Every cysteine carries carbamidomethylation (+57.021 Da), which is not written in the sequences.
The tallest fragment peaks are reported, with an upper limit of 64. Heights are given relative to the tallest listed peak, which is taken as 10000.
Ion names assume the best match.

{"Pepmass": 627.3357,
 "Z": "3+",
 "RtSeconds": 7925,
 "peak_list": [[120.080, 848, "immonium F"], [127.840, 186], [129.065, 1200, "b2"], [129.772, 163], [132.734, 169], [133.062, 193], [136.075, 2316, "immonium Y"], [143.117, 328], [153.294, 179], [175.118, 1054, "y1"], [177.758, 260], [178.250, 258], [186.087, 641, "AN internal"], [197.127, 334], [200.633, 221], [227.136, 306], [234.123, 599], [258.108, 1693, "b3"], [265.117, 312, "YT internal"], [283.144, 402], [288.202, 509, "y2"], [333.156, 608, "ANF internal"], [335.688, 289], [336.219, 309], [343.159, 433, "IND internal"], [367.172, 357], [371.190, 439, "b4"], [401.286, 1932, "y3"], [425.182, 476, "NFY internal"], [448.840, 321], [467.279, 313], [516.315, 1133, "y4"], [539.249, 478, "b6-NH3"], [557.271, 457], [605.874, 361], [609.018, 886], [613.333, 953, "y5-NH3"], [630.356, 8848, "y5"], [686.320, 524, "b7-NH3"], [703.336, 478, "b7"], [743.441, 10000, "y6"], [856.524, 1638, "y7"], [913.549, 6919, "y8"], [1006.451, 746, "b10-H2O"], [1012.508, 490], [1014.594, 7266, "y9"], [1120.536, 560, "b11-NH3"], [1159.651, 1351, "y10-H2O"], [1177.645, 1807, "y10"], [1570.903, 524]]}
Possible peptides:
1) GAELANFYTGIINDLLR - almost certain
Modifications: none
Formula: C85H134N22O26
Error: +0.7 ppm
Intensity explained: 87%

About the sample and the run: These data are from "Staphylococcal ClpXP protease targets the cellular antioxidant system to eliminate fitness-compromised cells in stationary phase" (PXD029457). The origin of the sample is Staphylococcus aureus. 100 µg protein reduced (DTT), alkylated (iodoacetamide), trypsin digested, C18 cleaned; 500 ng on 50 cm PepMap C18 nanoLC, 155 min gradient; Orbitrap Fusion Lumos DDA, HCD, MS1 120k, MS2 30k. The proteins were cleaved with trypsin. The instrument in this experiment was Orbitrap Fusion Lumos.